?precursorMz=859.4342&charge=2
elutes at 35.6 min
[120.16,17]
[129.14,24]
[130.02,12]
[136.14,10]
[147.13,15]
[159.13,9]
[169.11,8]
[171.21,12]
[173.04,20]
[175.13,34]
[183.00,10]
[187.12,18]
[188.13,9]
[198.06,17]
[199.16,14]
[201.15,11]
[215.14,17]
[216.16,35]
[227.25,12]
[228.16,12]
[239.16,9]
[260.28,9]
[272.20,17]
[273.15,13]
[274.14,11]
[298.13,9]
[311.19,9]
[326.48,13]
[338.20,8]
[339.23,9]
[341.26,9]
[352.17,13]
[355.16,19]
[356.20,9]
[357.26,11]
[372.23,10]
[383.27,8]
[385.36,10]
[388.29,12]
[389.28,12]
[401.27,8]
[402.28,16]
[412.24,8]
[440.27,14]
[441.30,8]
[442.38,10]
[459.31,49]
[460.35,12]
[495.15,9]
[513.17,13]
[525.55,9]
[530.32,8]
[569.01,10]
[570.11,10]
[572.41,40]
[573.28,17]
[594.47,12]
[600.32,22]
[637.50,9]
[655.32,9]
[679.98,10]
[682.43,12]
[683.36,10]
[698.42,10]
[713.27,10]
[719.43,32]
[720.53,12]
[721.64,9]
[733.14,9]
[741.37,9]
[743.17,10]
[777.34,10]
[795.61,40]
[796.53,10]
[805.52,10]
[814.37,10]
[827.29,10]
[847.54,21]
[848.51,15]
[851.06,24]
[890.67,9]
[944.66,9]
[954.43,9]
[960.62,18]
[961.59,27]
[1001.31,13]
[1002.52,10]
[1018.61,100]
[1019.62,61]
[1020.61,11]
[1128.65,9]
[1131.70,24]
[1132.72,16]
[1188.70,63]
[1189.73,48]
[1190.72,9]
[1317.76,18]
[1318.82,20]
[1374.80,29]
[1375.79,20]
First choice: GASQGEGLGNQFLGNIR
Estimated probability: 0.99
Protein: Ribosome-binding ATPase YchF (ychF, P57288); Protein positions: 79-95; Order taken from the database: G1-A2, N15-I16
Fragment ions:
mz,ion
120.16,imm F
129.14,b2
175.13,y1
198.06,b3-H2O
216.16,b3
383.27,b5-H2O
401.27,b5
402.28,y3
459.31,y4
460.35,y4 13C
513.17,b6-NH3
530.32,b6
572.41,y5
573.28,y5 13C
682.43,b8-H2O
719.43,y6
720.53,y6 13C
795.61,y15²⁺
847.54,y7
961.59,y8
1018.61,y9
1019.62,y9 13C
1128.65,b12-H2O
1131.70,y10
1132.72,y10 13C
1188.70,y11
1189.73,y11 13C
1317.76,y12
1374.80,y13
1375.79,y13 13C

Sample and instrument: Source species: Buchnera aphidicola str. APS (Acyrthosiphon pisum). Experimental condition: strain: APS (symbiont of Acyrthosiphon pisum); material: Buchnera cells isolated from pea aphids; host: Acyrthosiphon pisum line LSR1, 4th instar. Enzymatic digestion was performed using trypsin. Instrument for these spectra: Orbitrap Fusion. Low-resolution MS/MS; allow 0.5 m/z on fragment masses.